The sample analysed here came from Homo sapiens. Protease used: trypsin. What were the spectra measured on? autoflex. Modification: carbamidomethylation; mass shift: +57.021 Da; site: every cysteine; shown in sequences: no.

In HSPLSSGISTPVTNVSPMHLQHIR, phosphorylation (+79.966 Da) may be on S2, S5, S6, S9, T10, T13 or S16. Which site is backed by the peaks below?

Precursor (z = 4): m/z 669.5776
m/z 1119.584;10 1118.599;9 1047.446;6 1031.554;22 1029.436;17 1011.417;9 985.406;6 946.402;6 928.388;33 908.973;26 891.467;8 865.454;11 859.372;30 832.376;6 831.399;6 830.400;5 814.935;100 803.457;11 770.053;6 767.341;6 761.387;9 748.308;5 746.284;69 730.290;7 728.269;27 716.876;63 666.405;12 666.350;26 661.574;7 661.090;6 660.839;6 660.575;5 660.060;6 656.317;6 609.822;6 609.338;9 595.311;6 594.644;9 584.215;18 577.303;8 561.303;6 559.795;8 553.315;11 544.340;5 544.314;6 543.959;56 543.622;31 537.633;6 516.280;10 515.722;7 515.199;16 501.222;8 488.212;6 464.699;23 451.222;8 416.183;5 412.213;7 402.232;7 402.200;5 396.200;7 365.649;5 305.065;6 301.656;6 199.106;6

The answer is S2, corresponding to HS(ph)PLSSGISTPVTNVSPMHLQHIR. b2 at 305.065 and b4 at 515.199 can be matched with the modification on S2, but not with it on S5. What is seen for b2 at 305.065 and b4 at 515.199 fits S2 and does not fit S6. The site that agrees with b7 at 746.284, b8 at 859.372 and y16^2 at 908.973 is S2 and not S9.

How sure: firm, 98%
Assignments: 199.106: int. TP, 305.065: b2, 402.232: y6^2, 464.699: b9-18^2, 515.199: b4, 516.280: y8^2, 543.622: y14^3, 543.959: y14^3 iso1, 553.315: y4, 559.795: y9^2, 577.303: y15^3, 584.215: b5-18, 609.338: y10^2, 666.350: y11^2, 666.405: y5, 716.876: y12^2, 728.269: b7-18, 746.284: b7, 761.387: b8-98, 803.457: y6, 814.935: y14^2, 859.372: b8, 865.454: y15^2, 908.973: y16^2, 928.388: b9-18, 946.402: b9, 1029.436: b10-18, 1031.554: y8, 1047.446: b10, 1118.599: y9